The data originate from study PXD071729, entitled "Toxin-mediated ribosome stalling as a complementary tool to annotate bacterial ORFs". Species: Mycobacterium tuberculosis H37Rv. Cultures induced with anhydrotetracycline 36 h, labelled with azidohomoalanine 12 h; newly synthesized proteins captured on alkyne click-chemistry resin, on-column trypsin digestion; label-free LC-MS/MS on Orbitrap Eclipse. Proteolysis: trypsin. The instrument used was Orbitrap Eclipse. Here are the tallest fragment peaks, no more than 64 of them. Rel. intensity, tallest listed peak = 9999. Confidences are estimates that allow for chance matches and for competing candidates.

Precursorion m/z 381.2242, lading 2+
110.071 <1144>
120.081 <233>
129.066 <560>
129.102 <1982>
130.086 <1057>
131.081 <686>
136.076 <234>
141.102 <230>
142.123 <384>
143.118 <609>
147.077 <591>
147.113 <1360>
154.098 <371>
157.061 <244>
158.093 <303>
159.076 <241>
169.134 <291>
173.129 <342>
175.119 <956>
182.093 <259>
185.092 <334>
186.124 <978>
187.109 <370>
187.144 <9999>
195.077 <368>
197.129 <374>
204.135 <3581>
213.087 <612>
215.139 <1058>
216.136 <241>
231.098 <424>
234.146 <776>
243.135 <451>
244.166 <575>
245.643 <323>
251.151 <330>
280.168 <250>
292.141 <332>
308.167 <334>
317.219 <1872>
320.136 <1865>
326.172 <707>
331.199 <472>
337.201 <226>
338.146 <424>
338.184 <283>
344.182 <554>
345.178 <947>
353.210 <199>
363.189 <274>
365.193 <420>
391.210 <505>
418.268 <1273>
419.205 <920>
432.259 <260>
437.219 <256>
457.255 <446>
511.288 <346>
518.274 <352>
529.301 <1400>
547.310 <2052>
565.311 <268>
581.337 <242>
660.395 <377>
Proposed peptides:
1. TLETLGK | 99%
Chemical formula: C33H60N8O12; Calculated monoisotopic mass: 760.4331 Da; Error: +1.0 ppm; Matched intensity: 60%; Protein match: Probable fatty oxidation protein FadB (fadB, O53872); Species: Mycobacterium tuberculosis; Measured neutral mass: 760.434 Da
Interpreted peaks: y1 = 147.113, y2 = 204.135, y3 = 317.219, y4 = 418.268, y5 = 547.310, y6 = 660.395, b2 = 215.139, b3 = 344.182, y1-H2O = 129.102, y1-NH3 = 130.086, y2-H2O = 186.124, y2-NH3 = 187.109, y5-H2O = 529.301, b2-H2O = 197.129, b3-H2O = 326.172, a2 = 187.144, int. ET-H2O = 213.087, int. ET = 231.098, int. LE = 243.135